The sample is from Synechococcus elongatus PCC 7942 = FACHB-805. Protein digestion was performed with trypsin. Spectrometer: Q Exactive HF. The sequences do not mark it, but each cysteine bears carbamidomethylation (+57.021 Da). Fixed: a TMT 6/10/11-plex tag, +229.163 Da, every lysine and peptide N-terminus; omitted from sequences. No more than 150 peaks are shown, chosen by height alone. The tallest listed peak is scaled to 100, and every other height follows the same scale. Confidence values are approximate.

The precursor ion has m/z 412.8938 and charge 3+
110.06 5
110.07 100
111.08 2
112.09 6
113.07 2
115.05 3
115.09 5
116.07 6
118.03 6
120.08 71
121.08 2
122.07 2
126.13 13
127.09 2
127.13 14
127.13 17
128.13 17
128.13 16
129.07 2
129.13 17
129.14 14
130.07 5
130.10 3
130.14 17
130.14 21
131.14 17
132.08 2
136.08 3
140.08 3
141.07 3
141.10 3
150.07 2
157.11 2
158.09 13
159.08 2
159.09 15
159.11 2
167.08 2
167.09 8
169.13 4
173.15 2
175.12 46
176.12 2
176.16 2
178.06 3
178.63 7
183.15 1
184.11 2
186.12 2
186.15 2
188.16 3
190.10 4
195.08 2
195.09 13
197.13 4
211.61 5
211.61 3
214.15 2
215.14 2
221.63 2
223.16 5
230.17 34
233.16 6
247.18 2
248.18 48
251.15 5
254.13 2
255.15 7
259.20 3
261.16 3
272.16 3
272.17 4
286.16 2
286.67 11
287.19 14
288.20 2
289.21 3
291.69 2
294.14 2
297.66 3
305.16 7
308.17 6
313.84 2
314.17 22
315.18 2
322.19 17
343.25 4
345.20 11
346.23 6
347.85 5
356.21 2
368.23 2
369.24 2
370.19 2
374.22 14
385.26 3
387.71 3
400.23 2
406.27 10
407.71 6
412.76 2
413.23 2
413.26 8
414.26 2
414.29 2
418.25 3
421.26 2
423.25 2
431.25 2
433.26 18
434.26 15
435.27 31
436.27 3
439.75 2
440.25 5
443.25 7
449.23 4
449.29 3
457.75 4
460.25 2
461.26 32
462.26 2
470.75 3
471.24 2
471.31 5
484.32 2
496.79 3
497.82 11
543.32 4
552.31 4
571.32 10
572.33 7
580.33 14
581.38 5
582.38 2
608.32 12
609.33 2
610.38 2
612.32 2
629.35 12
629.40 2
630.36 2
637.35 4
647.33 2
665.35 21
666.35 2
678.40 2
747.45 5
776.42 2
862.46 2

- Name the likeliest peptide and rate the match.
  GSSFGHLFR (secure)

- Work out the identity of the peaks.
  110.07 imm H | 111.08 imm H isotope | 112.09 imm R-NH3 | 120.08 imm F | 121.08 imm F isotope | 126.13 tag reporter | 127.13 tag reporter | 127.13 tag reporter | 128.13 tag reporter | 128.13 tag reporter | 129.13 tag reporter | 129.14 tag reporter | 130.14 tag reporter | 130.14 tag reporter | 131.14 tag reporter | 157.11 y1-H2O | 158.09 y1-NH3 | 167.09 internal-GH-CO | 175.12 y1 | 176.12 y1 isotope | 195.09 internal-GH | 223.16 internal-HL-CO | 230.17 intact tag | 233.16 internal-LF-CO | 251.15 internal-HL | 259.20 a1 | 261.16 internal-LF | 286.67 y4++ | 287.19 b1 | 305.16 y2-NH3 | 308.17 internal-GHL | 315.18 y5++ | 322.19 y2 | 346.23 a2 | 356.21 b2-H2O | 374.22 b2 | 418.25 y3-NH3 | 433.26 a3 | 435.27 y3 | 436.27 y3 isotope | 443.25 b3-H2O | 461.26 b3 | 462.26 b3 isotope | 572.33 y4 | 580.33 a4 | 608.32 b4 | 609.33 b4 isotope | 612.32 y5-NH3 | 629.35 y5 | 630.36 y5 isotope | 637.35 a5 | 647.33 b5-H2O | 665.35 b5 | 666.35 b5 isotope | 776.42 y6

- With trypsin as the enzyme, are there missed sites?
  No.